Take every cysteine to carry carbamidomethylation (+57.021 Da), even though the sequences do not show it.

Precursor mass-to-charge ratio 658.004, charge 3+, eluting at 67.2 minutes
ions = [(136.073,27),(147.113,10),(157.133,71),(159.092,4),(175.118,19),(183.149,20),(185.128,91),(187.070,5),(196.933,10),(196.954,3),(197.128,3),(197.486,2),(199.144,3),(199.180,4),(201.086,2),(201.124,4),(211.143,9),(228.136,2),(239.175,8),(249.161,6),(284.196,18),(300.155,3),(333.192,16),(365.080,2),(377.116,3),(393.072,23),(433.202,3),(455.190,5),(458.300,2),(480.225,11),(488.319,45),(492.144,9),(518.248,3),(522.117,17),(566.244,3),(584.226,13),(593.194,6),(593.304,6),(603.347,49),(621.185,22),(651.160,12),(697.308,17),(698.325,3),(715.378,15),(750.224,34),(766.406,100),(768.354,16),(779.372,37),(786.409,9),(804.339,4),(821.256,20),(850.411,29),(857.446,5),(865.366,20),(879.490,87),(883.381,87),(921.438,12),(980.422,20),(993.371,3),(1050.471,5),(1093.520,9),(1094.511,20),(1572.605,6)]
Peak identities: [(175.12, "y1"), (488.32, "y4"), (603.35, "y5"), (766.41, "y6"), (879.49, "y7"), (455.19, "b4"), (584.23, "b5"), (697.31, "b6"), (768.35, "b7"), (883.38, "b8"), (980.42, "b9"), (1093.52, "b10"), (865.37, "b8-H2O"), (157.13, "int LA-CO"), (183.15, "int PI-CO"), (185.13, "int LA"), (187.07, "int AD"), (201.12, "int SL"), (211.14, "int PI"), (300.16, "int LAD"), (136.07, "imm(Y)")]
ID: STEHELADPILYDSLIR
How sure: near certain
Mods: none
Protein: CCD97-like C-terminal domain-containing protein (SMACR_06820, A0A8S8ZQ18)
Species: Sordaria macrospora
Stretches of unproven order: S1-H4, S14-I16

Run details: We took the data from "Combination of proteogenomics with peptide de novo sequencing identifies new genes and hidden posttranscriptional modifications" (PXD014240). The sample derives from Sordaria macrospora. Recorded for this sample: strain: R19027 (wild type); genotype: wild type; genome: PRJNA391581; material: mycelium; time: 7 days; medium: BMM liquid medium; method: trypsin digestion, pH 8. Proteolysis was carried out with trypsin.